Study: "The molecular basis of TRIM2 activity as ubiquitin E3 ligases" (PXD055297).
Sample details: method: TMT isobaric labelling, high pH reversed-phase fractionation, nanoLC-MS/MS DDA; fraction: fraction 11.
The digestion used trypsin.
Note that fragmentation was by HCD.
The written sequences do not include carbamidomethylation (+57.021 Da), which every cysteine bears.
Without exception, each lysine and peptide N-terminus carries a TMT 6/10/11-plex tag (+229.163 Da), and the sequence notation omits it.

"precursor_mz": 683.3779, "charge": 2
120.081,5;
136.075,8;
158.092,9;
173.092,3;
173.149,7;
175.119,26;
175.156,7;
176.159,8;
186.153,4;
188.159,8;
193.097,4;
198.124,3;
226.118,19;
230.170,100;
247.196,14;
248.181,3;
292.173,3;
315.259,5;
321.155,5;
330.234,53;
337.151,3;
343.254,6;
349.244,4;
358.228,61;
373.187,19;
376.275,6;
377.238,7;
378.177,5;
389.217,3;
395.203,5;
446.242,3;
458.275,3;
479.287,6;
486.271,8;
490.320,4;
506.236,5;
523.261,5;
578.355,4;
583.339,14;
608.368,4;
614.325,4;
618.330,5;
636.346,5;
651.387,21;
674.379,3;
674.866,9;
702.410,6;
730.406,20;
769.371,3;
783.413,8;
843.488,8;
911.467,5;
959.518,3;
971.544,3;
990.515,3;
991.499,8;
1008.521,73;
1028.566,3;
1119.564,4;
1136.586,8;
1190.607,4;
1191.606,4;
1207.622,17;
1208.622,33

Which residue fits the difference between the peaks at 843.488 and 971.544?
A gap of 128.056 fits glutamine (Q), residue mass 128.059.

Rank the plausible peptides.
1. QPQFIQGYR: 0.99

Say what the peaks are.
175.119 = y1+ | 395.203 = y3+ | 523.261 = y4+ | 636.346 = y5+ | 783.413 = y6+ | 911.467 = y7+ | 1008.521 = y8+ | 358.228 = b1+ | 583.339 = b3+ | 730.406 = b4+ | 843.488 = b5+ | 971.544 = b6+ | 1028.566 = b7+ | 158.092 = y1-NH3+ | 321.155 = y2-NH3+ | 378.177 = y3-NH3+ | 506.236 = y4-NH3+ | 991.499 = y8-NH3+ | 330.234 = a1+ | 702.410 = a4+ | 674.379 = precursor-H2O++ | 674.866 = precursor-NH3++ | 198.124 = int. PQ-CO | 226.118 = int. PQ | 373.187 = int. PQF | 389.217 = int. QFI | 446.242 = int. FIQG | 486.271 = int. PQFI | 614.325 = int. PQFIQ | 120.081 = imm. F | 136.075 = imm. Y | 230.170 = tag ion

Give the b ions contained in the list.
b1, b3, b4, b5, b6 and b7.